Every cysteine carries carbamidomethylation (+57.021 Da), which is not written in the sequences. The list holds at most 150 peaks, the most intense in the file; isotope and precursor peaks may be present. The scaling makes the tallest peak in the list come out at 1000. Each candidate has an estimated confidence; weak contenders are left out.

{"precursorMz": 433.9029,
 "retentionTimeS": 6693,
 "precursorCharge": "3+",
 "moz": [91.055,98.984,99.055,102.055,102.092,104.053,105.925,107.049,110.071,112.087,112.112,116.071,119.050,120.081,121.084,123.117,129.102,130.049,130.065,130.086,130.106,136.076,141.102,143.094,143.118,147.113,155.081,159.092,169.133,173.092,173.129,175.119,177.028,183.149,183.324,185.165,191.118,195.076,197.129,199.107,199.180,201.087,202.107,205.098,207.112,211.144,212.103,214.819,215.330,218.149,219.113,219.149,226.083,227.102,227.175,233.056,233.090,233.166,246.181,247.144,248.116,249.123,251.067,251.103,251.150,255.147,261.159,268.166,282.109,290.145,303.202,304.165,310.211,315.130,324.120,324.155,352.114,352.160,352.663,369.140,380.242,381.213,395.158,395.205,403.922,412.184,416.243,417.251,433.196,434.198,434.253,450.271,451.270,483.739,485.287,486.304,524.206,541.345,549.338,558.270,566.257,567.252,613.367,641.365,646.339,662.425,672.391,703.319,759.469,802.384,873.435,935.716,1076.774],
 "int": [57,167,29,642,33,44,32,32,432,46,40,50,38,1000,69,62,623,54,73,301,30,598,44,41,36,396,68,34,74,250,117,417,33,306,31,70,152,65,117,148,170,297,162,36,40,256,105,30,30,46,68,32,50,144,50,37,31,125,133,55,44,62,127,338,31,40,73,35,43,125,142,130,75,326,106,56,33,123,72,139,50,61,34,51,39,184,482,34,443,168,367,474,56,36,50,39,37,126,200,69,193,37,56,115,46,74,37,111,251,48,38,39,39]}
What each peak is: 102.06: imm. E, 120.08: imm. F, 121.08: imm. F isotope, 129.10: y1-H2O, 130.09: y1-NH3, 147.11: y1, 173.09: a2, 201.09: b2, 246.18: y2, 303.20: y3, 304.17: internal VFG, 310.21: internal PLV, 315.13: b3, 324.16: internal PEP, 380.24: y7^2+, 395.16: b4-NH3, 412.18: b4, 417.25: internal LVFG, 450.27: y4, 451.27: y4 isotope, 549.34: y5, 613.37: internal PLVFGV, 662.43: y6, 759.47: y7
Sequences that fit:
1. AENPEPLVFGVK (high, 99%)
Mods: none
Chemical formula: C60H94N14O18
Theoretical neutral mass: 1298.6871 Da
Explained intensity: 39%
Order not fixed by the main ion series: A1-E2

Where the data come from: The sample was prepared from Homo sapiens. The sample: material: colon mucosa biopsy; clinical group: rheumatoid arthritis, gastrointestinal healthy; method: label-free LC-MS/MS, Q Exactive Plus, positive DDA. Proteins were proteolysed with trypsin. Fragmentation type: HCD.